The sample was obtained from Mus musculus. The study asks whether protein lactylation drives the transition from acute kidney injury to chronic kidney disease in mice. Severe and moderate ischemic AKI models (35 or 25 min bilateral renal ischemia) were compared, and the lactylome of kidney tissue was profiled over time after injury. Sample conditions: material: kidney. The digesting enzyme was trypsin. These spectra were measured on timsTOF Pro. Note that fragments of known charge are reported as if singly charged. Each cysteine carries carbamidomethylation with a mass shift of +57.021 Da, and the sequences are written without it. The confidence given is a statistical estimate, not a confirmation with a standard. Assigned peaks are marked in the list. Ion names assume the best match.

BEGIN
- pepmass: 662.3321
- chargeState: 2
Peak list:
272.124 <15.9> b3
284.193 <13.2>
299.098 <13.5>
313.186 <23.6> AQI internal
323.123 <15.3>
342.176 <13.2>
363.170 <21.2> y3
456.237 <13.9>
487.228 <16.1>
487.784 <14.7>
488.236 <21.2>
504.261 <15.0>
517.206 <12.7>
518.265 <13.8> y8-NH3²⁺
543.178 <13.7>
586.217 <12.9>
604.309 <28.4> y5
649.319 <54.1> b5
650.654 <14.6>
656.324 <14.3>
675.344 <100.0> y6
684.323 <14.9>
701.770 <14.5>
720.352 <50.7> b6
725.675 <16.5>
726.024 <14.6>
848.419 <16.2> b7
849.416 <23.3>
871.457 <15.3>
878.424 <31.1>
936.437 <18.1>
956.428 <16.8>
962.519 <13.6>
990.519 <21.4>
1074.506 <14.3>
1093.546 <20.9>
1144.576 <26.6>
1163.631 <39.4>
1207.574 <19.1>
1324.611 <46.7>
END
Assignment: GDVYK[hydroxyisobutyryl]AQIMNV
How sure: 0.90
Modifications: hydroxyisobutyrylation on K5 | Chemical formula: C58H94N14O19S | Error: -3.3 ppm | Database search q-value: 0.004 | Species: Mus musculus | Measured neutral mass: 1322.650 Da | Cleavage: one end was not made by the enzyme